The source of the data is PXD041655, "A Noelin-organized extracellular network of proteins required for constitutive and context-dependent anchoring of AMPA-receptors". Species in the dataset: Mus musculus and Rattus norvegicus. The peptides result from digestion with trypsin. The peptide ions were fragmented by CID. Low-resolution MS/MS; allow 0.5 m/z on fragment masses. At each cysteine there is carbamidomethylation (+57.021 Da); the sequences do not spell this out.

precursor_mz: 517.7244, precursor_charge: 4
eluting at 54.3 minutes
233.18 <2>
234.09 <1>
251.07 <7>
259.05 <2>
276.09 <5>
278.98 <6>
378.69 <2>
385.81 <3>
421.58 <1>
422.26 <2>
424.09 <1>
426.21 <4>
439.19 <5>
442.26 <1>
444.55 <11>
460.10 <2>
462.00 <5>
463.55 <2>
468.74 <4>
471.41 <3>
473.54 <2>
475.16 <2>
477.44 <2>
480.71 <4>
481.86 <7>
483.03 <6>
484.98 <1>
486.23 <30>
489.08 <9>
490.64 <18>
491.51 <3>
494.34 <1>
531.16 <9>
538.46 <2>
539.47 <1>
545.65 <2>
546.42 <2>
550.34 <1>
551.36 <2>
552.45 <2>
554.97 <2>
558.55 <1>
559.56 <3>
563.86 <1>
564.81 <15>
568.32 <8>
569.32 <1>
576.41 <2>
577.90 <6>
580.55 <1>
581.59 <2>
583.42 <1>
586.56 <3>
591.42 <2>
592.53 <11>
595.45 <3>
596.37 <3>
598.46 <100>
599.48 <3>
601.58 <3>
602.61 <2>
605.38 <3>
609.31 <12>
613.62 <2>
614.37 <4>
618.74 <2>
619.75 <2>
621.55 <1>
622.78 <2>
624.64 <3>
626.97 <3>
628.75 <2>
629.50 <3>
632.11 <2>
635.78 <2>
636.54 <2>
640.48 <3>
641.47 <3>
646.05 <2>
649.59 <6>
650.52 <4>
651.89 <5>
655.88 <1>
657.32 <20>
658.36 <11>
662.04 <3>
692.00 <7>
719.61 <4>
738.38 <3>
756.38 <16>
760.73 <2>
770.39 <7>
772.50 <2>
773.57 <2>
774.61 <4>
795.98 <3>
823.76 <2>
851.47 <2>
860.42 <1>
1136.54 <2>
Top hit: DCTTAHGMFNYICNHVK
Confidence in the match: very strong, 99%
Lower-ranked matches: n/a
Calculated monoisotopic mass: 2066.8761 Da | Bond coverage: 7 of 16 | Observed mass: 2066.868 Da | Residues the ladder does not order: D1-C2, A5-H6, G7-N10, C13-K17
Assignments:
657.32	y5
770.39	y6
692.00	y11²⁺
795.98	y13²⁺
564.81	y14³⁺
276.09	b2
568.32	b10²⁺
592.53	y15-H2O³⁺
531.16	b5-H2O or y13³⁺
658.36	y5 isotope